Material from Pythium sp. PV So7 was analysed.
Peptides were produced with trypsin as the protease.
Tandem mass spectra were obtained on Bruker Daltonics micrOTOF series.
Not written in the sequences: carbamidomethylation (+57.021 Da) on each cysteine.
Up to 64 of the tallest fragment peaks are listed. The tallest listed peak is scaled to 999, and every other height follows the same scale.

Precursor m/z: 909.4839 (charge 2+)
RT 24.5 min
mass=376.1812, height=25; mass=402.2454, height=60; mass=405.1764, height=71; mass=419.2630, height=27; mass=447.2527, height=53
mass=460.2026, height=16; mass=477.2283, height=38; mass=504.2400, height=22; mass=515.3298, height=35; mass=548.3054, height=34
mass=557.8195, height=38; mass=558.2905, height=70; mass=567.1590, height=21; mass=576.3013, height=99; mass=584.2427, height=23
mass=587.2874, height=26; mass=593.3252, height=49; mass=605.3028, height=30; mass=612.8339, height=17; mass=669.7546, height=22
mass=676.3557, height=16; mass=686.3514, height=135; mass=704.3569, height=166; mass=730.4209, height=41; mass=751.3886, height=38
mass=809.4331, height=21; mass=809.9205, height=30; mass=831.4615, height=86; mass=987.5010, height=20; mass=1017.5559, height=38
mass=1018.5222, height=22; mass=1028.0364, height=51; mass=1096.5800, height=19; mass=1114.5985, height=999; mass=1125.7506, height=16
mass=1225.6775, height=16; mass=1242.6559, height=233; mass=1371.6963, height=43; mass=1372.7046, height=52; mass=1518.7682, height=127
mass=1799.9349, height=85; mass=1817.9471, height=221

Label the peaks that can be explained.
402.2454 y3+
405.1764 internal FEQ
419.2630 a4+
447.2527 b4+
515.3298 y4+
548.3054 a5+
558.2905 b5-H2O+
576.3013 b5+
612.8339 y10-H2O++
686.3514 y11++
704.3569 b6+
730.4209 y6+
809.4331 y13++
831.4615 y7+
987.5010 b8+
1017.5559 y8+
1096.5800 y9-H2O+
1114.5985 y9+
1242.6559 y10+
1371.6963 y11+
1372.7046 y11+ iso1
1518.7682 y12+
1817.9471 prec+

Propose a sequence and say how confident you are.
VTVFEQPWTNTLQVR
Assignment confidence: 99%

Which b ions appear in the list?
b4, b5, b6 and b8.

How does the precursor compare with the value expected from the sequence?
Theoretical m/z = 909.4809, thus error = +3.3 ppm.